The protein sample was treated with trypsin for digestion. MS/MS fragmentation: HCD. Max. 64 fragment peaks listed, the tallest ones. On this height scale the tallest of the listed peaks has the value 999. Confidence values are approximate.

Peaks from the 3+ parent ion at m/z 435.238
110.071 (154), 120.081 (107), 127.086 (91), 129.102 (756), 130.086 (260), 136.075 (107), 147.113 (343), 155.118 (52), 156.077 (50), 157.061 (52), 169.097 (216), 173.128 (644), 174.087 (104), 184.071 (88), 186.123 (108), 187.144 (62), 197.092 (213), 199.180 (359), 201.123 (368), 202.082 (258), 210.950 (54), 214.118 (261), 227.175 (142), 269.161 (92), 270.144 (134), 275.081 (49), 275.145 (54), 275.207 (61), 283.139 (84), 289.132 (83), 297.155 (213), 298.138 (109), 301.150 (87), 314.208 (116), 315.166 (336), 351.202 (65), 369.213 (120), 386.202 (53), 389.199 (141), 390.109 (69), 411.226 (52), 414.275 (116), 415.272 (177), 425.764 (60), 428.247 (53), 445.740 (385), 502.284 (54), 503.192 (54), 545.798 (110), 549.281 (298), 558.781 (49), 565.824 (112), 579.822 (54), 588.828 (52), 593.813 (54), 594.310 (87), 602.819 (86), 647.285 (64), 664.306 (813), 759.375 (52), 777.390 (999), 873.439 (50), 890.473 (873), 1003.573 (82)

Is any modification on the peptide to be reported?
Yes. What should be reported: carbamidomethylation on C9.

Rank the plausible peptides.
VNSIIIDNC(+57.02)KK (0.99)

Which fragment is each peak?
* 147.113 = y1
* 275.207 = y2
* 549.281 = y4
* 275.145 = y4(2+)
* 664.306 = y5
* 777.390 = y6
* 389.199 = y6(2+)
* 890.473 = y7
* 445.740 = y7(2+)
* 502.284 = y8(2+)
* 545.798 = y9(2+)
* 602.819 = y10(2+)
* 214.118 = b2
* 301.150 = b3
* 129.102 = y1-H2O
* 130.086 = y1-NH3
* 647.285 = y5-NH3
* 759.375 = y6-H2O
* 873.439 = y7-NH3
* 593.813 = y10-H2O(2+)
* 594.310 = y10-NH3(2+)
* 197.092 = b2-NH3
* 283.139 = b3-H2O
* 186.123 = a2
* 173.128 = int. SI-CO
* 174.087 = int. NS-CO
* 184.071 = int. NS-H2O
* 199.180 = int. II-CO
* 201.123 = int. SI
* 202.082 = int. NS
* 227.175 = int. II
* 275.081 = int. NC(+57.02)
* 289.132 = int. C(+57.02)K
* 297.155 = int. NSI-H2O
* 314.208 = int. SII
* 315.166 = int. NSI
* 390.109 = int. DNC(+57.02)
* 428.247 = int. NSII
* 503.192 = int. IDNC(+57.02)

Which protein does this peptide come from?
Adenylyl cyclase-associated protein 2 (CAP2, P40123), residues 370 to 380.

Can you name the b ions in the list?
b2 and b3.